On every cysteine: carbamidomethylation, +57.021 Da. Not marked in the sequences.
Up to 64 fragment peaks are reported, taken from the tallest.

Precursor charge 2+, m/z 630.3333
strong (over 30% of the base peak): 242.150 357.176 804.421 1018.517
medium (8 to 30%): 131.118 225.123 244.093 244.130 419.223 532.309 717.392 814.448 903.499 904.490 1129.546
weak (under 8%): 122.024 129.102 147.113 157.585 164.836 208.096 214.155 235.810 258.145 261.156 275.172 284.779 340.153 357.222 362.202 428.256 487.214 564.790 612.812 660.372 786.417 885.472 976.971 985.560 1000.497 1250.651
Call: LQDVSGQLGTNK - 0.99
Modifications: none
Elemental formula: C52H90N16O20
Theoretical neutral mass: 1258.6517 Da
Precursor error: +0.3 ppm
Share of listed intensity explained: 83%
Precursor neutral mass: 1258.652 Da
Residues whose order the peaks leave open: L1-Q2
Annotated peaks: 1018.517 [y10], 804.421 [y8], 357.176 [b3], 242.150 [b2], 419.223 [y4], 903.499 [y9], 717.392 [y7], 532.309 [y5], 1129.546 [y11-NH3], 225.123 [b2-NH3], 244.093 [int QD], 244.130 [y2-NH3], 261.156 [y2], 340.153 [b3-NH3], 362.202 [y3], 1000.497 [y10-H2O], 564.790 [y11-H2O++], 885.472 [y9-H2O], 147.113 [y1], 786.417 [y8-H2O], 214.155 [a2], 129.102 [y1-H2O], 660.372 [y6]

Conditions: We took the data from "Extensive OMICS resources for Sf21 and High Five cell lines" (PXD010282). Organisms in this study: Spodoptera frugiperda and Trichoplusia ni. Recorded for this sample: strain: High Five; material: cells; extract: tryptic peptides, high pH reversed-phase prefractionated; method: MaxQuant Andromeda peak list, HCD FTMS. Proteolysis: trypsin. The peak lists were processed by MaxQuant, which moves fragments of known charge to their 1+ m/z.